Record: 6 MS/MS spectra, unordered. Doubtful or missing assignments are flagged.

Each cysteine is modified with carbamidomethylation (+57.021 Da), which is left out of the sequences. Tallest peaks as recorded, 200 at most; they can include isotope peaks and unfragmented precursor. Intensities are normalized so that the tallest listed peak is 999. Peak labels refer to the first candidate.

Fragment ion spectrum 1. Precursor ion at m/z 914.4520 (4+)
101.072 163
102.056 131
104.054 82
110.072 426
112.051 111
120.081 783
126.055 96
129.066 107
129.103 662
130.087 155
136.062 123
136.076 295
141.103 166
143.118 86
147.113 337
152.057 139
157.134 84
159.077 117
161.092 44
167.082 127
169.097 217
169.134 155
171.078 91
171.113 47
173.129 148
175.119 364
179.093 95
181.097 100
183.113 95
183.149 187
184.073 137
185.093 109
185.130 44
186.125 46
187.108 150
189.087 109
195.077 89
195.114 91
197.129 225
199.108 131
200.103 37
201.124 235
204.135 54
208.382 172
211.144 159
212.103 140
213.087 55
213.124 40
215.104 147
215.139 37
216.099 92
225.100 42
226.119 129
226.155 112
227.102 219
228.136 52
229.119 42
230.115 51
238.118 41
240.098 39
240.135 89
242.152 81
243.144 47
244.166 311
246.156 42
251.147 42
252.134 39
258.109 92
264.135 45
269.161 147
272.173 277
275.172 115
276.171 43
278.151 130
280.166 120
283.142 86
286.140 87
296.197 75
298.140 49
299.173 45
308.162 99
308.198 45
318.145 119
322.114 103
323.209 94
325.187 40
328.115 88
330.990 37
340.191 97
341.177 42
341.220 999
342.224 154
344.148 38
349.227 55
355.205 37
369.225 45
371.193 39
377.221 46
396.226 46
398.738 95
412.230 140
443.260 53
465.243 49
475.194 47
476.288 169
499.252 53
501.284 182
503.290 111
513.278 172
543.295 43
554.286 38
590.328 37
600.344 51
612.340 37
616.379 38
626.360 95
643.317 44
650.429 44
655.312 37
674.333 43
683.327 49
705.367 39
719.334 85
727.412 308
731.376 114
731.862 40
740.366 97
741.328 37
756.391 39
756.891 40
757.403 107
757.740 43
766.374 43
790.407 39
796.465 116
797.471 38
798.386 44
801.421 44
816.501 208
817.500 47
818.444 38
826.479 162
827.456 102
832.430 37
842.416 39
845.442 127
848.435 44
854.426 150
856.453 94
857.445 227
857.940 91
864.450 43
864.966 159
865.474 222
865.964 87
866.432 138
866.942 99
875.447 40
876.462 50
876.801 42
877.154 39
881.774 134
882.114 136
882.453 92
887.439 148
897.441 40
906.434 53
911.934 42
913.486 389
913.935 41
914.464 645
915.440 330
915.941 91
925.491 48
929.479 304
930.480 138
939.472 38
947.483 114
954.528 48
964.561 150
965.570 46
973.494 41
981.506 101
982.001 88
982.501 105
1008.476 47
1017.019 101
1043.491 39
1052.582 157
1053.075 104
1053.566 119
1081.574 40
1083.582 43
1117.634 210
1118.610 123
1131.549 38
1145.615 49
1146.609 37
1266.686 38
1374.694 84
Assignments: 147.113 [y1], 244.166 [y2], 341.220 [y3], 171.113 [y3^2], 650.429 [y6], 169.097 [b2], 283.142 [b3], 740.366 [b14^2], 854.426 [b16^2], 911.934 [b17^2], 129.103 [y1-H2O], 130.087 [y1-NH3], 226.155 [y2-H2O], 323.209 [y3-H2O], 816.501 [y8-H3PO4], 897.441 [y8-NH3], 925.491 [y18-H3PO4^2], 731.862 [b14-NH3^2], 141.103 [a2], 286.140 [int(GID)], 344.148 [int(VED)], 475.194 [int(LPS[+79.9663]P)], 102.056 [immonium E], 104.054 [immonium M], 110.072 [immonium H], 136.076 [immonium Y], 342.224 [y3 13C], 817.500 [y8-H3PO4 13C]
Assignment: APNKPEGHYGIDTVVEDM[+15.9949]NATSIATLPS[+79.9663]PIVPPK
Probability correct: 35%
Could also be: APNKPEGHYGIDTVVEDM[+15.9949]NATSIAT[+79.9663]LPSPIVPPK (10%); APNKPEGHYGIDTVVEDM[+15.9949]NATS[+79.9663]IATLPSPIVPPK (10%); other (45%)

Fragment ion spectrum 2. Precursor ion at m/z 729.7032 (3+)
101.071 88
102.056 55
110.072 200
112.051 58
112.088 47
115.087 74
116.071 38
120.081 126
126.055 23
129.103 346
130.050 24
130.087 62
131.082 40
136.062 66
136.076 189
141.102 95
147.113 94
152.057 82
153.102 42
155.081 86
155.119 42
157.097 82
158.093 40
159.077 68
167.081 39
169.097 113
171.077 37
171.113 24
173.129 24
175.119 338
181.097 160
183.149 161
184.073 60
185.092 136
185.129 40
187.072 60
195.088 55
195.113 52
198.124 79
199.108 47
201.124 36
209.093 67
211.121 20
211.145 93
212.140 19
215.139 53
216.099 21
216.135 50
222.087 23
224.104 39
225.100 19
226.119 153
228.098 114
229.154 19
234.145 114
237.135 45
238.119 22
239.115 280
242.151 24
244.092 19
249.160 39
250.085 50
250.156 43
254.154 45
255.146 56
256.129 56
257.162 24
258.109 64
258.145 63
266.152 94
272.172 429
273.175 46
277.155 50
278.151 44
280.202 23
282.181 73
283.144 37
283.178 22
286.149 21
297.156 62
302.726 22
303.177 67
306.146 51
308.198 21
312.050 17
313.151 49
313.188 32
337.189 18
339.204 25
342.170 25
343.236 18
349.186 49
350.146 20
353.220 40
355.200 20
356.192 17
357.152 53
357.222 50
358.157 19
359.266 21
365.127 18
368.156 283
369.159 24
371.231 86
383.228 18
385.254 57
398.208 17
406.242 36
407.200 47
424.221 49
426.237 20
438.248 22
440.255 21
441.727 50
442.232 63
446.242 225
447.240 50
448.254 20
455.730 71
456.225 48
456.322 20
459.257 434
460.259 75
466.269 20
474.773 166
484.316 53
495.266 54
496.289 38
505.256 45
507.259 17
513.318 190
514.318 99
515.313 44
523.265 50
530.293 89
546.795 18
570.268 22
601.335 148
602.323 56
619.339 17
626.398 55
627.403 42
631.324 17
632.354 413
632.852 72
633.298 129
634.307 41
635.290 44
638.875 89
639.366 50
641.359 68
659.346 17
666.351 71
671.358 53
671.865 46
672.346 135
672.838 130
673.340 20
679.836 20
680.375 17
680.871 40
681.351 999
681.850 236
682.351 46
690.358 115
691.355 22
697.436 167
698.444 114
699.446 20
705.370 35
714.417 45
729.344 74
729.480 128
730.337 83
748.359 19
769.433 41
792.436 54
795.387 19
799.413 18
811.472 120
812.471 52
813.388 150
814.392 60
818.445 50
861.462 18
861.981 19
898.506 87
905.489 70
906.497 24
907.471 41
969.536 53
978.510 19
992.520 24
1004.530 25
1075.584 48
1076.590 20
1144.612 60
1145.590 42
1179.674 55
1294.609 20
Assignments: 147.113 [y1], 234.145 [y2], 459.257 [y4], 530.293 [y5], 601.335 [y6], 714.417 [y7], 811.472 [y8], 406.242 [y8^2], 898.506 [y9], 969.536 [y10], 1179.674 [y12], 638.875 [y13^2], 239.115 [b2], 368.156 [b3], 633.298 [b6], 129.103 [y1-H2O], 130.087 [y1-NH3], 216.135 [y2-H2O], 442.232 [y4-NH3], 680.375 [y14-H3PO4^2], 350.146 [b3-H2O], 224.104 [b4-H2O^2], 813.388 [b8-H3PO4], 407.200 [b8-H3PO4^2], 455.730 [b9-H3PO4^2], 211.121 [a2], 238.119 [int(ASP-H2O)], 256.129 [int(ASP)], 266.152 [int(PPA)], 282.181 [int(PLA)], 297.156 [int(APQ)], 308.198 [int(PPL)], 313.151 [int(PQS)], 353.220 [int(PLAA)], 466.269 [int(PPLAS)], 101.071 [immonium Q], 102.056 [immonium E], 110.072 [immonium H], 369.159 [b3 13C], 460.259 [y4 13C], 634.307 [b6 13C], 812.471 [y8 13C], 814.392 [b8-H3PO4 13C]
Assignment: THEPPAPT[+79.9663]PPLASPLAAPQSK
Probability correct: 99%
Mods: phosphorylation on T8
Cleavages seen: 14 of 20

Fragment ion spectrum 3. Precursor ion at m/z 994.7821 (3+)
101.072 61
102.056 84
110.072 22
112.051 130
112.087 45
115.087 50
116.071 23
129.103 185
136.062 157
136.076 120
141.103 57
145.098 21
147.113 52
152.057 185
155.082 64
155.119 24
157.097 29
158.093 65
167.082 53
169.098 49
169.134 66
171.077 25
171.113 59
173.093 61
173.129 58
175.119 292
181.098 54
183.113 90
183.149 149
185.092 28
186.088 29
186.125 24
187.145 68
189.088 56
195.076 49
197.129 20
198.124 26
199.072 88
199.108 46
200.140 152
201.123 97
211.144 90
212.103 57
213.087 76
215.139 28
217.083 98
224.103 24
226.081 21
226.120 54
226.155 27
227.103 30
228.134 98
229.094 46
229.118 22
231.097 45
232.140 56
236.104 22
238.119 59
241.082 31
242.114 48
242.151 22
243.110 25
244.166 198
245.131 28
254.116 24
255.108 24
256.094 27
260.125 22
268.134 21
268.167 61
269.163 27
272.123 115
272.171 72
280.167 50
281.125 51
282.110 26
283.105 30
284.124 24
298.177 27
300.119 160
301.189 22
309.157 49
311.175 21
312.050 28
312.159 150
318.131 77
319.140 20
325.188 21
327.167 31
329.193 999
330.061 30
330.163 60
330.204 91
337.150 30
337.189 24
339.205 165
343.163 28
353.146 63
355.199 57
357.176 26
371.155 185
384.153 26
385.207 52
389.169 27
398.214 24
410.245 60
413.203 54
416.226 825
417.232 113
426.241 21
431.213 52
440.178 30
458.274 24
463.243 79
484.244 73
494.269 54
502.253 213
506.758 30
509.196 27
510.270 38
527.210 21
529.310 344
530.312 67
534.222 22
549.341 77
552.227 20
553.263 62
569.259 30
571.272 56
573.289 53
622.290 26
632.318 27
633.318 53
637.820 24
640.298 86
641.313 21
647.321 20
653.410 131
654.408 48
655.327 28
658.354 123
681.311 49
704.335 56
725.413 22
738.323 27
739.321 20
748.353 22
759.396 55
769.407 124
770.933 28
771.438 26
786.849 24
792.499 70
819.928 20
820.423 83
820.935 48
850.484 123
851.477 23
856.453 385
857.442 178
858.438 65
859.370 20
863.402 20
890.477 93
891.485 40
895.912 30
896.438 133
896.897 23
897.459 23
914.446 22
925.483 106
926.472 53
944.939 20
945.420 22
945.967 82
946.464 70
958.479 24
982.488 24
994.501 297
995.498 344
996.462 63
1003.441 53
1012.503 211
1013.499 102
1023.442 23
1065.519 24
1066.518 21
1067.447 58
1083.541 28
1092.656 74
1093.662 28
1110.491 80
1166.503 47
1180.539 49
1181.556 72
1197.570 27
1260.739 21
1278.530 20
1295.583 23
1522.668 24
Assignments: 175.119 [y1], 232.140 [y2], 329.193 [y3], 416.226 [y4], 529.310 [y5], 658.354 [y6], 759.396 [y7], 856.453 [y8], 1023.442 [y9], 1110.491 [y10], 201.123 [b2], 330.163 [b3], 431.213 [b4], 502.253 [b5], 158.093 [y1-NH3], 398.214 [y4-H2O], 925.483 [y9-H3PO4], 463.243 [y9-H3PO4^2], 1012.503 [y10-H3PO4], 506.758 [y10-H3PO4^2], 1083.541 [y11-H3PO4], 1197.570 [y12-H3PO4], 1278.530 [y12-NH3], 183.113 [b2-H2O], 312.159 [b3-H2O], 413.203 [b4-H2O], 484.244 [b5-H2O], 571.272 [b6-H2O], 173.129 [a2], 145.098 [int(TA-CO)], 155.082 [int(PG)], 157.097 [int(SP-CO)], 167.082 [int(SP-H2O)], 171.077 [int(TS-H2O)], 171.113 [int(PT-CO)], 173.093 [int(TA)], 181.098 [int(PT-H2O)], 183.149 [int(PI-CO)], 185.092 [int(SP)], 186.088 [int(AN)], 189.088 [int(TS)], 199.072 [int(SE-H2O)], 199.108 [int(PT)], 211.144 [int(PI)], 213.087 [int(ET-H2O)], 217.083 [int(SE)], 224.103 [int(SPG-H2O)], 229.094 [int(NN)], 231.097 [int(ET)], 242.114 [int(SPG)], 242.151 [int(IQ)], 243.110 [int(QN)], 254.116 [int(SSP-H2O)], 260.125 [int(TAS)], 272.123 [int(SSP)], 280.167 [int(SPI-H2O)], 298.177 [int(SPI)], 300.119 [int(SET-H2O)], 318.131 [int(SET)], 339.205 [int(PIQ)], 343.163 [int(ASSP)], 355.199 [int(LSPG)], 385.207 [int(SSPI)], 389.169 [int(SETA)], 510.270 [int(PIQNG)], 101.072 [immonium Q], 102.056 [immonium E], 112.087 [immonium R-NH3], 417.232 [y4 13C], 530.312 [y5 13C], 1013.499 [y10-H3PO4 13C]
Assignment: LSETASSPIQNGTSEANNASS[+79.9663]PTELSPGR
Probability correct: 95%
Mods: phosphorylation on S21
Cleavages seen: 14 of 28

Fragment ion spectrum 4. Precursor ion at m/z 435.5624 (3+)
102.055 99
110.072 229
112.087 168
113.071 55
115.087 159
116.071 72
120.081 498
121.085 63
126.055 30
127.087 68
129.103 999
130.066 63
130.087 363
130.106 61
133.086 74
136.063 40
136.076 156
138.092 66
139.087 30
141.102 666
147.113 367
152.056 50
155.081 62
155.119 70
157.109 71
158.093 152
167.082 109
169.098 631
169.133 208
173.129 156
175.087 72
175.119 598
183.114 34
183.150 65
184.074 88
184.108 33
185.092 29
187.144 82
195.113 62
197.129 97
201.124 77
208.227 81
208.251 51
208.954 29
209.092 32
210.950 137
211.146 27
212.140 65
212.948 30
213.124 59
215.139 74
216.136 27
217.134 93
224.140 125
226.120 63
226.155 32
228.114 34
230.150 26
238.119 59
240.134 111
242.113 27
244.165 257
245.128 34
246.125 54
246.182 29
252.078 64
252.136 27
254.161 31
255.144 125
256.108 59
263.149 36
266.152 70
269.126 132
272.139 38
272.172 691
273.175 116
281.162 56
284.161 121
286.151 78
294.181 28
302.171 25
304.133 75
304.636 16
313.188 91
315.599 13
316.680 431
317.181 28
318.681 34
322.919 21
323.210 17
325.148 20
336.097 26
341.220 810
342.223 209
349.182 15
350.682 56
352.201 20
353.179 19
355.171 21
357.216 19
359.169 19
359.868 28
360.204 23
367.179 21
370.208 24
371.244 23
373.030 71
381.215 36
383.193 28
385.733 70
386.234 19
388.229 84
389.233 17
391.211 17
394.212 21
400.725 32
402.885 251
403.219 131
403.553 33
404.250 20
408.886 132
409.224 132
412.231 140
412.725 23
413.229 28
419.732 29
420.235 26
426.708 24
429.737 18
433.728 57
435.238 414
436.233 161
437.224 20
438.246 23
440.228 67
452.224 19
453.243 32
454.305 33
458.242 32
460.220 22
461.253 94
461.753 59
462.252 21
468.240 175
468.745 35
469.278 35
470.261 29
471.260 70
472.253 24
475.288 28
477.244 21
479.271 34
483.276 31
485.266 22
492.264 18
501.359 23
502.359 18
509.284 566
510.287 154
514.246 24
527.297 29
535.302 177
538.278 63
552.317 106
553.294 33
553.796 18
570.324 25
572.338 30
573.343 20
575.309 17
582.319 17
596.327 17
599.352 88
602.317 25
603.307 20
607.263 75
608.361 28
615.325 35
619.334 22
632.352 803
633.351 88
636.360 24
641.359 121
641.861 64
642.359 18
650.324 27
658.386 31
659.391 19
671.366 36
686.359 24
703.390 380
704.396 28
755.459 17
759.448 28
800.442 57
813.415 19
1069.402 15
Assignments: 175.119 [y1], 272.172 [y2], 607.263 [y5], 304.133 [y5^2], 538.278 [y10^2], 230.150 [b2], 471.260 [b5], 599.352 [b6], 157.109 [y1-H2O], 158.093 [y1-NH3], 254.161 [y2-H2O], 255.144 [y2-NH3], 412.231 [y4-H3PO4], 509.284 [y5-H3PO4], 608.361 [y6-H3PO4], 452.224 [y8-H2O^2], 212.140 [b2-H2O], 213.124 [b2-NH3], 453.243 [b5-H2O], 582.319 [b6-NH3], 112.087 [immonium R-NH3], 273.175 [y2 13C], 304.636 [y5^2 13C], 510.287 [y5-H3PO4 13C]
Assignment: KTGPSKVPAS[+79.9663]PR
Probability correct: 99%
Mods: phosphorylation on S10
Cleavages seen: 6 of 11

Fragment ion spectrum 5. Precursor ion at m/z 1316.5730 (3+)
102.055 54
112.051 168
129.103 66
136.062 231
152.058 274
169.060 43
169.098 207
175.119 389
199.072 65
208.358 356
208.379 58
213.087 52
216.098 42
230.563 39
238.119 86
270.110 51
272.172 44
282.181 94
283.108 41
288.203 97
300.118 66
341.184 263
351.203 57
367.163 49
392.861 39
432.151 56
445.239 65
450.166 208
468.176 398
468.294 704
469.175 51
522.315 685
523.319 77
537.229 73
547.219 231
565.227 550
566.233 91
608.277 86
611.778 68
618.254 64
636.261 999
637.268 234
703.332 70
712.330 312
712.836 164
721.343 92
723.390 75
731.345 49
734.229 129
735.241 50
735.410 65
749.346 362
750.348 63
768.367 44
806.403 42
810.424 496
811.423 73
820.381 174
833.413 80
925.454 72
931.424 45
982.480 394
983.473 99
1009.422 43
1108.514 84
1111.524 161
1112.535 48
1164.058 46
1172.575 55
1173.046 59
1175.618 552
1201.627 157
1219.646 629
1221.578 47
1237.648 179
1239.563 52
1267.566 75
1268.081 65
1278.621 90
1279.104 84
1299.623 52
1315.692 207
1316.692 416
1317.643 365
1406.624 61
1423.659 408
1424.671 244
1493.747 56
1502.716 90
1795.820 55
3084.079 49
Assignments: 175.119 [y1], 288.203 [y2], 522.315 [y4], 723.390 [y6], 810.424 [y7], 925.454 [y8], 982.480 [y9], 1111.524 [y10], 1239.563 [y11], 1423.659 [y13], 712.330 [y13^2], 1221.578 [y23^2], 169.060 [b2], 270.110 [b3], 734.229 [b7], 611.778 [y11-NH3^2], 1406.624 [y13-NH3], 703.332 [y13-H2O^2], 1108.514 [y22-H3PO4^2], 1172.575 [y23-H3PO4^2], 1278.621 [y25-H3PO4^2], 468.176 [b5-H3PO4], 565.227 [b6-H3PO4], 636.261 [b7-H3PO4], 749.346 [b8-H3PO4], 820.381 [b9-H3PO4], 169.098 [int(PA)], 213.087 [int(PD)], 216.098 [int(SQ)], 282.181 [int(PAL)], 341.184 [int(PDK)], 102.055 [immonium E], 469.175 [b5-H3PO4 13C], 523.319 [y4 13C], 566.233 [b6-H3PO4 13C], 637.268 [b7-H3PO4 13C], 712.836 [y13^2 13C], 750.348 [b8-H3PO4 13C], 811.423 [y7 13C], 1112.535 [y10 13C], 1424.671 [y13 13C]
Assignment: [-17.0265]-QGTES[+79.9663]PALATSSTPDKPAS[+79.9663]LAAGNEPSQEGDSSNPHIR
Probability correct: 80%
Could also be: [-17.0265]-QGTES[+79.9663]PALATSST[+79.9663]PDKPASLAAGNEPSQEGDSSNPHIR (10%)

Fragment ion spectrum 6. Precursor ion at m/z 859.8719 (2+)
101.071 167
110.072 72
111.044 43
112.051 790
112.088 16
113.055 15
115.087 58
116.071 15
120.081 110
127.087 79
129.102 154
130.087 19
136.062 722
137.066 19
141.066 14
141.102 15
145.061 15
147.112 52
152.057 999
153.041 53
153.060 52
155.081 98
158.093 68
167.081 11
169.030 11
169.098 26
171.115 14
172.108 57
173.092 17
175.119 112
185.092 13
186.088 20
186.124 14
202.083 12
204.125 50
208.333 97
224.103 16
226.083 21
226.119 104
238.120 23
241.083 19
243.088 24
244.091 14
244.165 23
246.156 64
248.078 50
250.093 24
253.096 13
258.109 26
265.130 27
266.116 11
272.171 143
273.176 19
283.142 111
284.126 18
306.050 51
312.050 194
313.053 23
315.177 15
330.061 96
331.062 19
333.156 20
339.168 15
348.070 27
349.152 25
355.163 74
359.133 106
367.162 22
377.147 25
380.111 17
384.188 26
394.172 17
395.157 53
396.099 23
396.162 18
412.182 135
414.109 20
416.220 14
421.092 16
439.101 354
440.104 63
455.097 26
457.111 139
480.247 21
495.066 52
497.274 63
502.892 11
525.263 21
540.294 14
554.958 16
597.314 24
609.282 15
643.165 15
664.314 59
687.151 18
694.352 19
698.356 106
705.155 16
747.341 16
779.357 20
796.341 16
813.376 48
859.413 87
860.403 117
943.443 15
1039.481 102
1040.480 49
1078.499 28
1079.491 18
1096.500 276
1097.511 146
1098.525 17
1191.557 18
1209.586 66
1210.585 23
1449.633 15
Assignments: 175.119 [y1], 246.156 [y2], 796.341 [y7], 155.081 [b2], 283.142 [b3], 412.182 [b4], 525.263 [b5], 158.093 [y1-NH3], 315.177 [y3-H3PO4], 540.294 [y5-H3PO4], 597.314 [y6-H3PO4], 698.356 [y7-H3PO4], 813.376 [y8-H3PO4], 1039.481 [y10-H3PO4], 1096.500 [y11-H3PO4], 1209.586 [y12-H3PO4], 265.130 [b3-H2O], 266.116 [b3-NH3], 394.172 [b4-H2O], 395.157 [b4-NH3], 127.087 [a2], 384.188 [a4], 497.274 [a5], 101.071 [immonium Q], 112.088 [immonium R-NH3], 396.162 [b4-NH3 13C], 1040.480 [y10-H3PO4 13C], 1097.511 [y11-H3PO4 13C], 1210.585 [y12-H3PO4 13C]
Assignment: GPQEIGPEDTGPQS[+79.9663]AR
Probability correct: 90%
Could also be: GPQEIGPEDT[+79.9663]GPQSAR (10%)
Mods: phosphorylation on S14
Cleavages seen: 7 of 15

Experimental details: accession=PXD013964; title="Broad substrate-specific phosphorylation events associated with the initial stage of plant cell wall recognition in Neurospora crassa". The sample originates from Neurospora crassa. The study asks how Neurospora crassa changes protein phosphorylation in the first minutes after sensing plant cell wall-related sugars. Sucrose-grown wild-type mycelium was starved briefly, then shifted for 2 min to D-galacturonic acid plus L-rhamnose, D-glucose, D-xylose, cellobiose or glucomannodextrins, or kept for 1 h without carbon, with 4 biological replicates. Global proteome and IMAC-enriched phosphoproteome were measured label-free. Digested with trypsin. Data were collected on Q Exactive.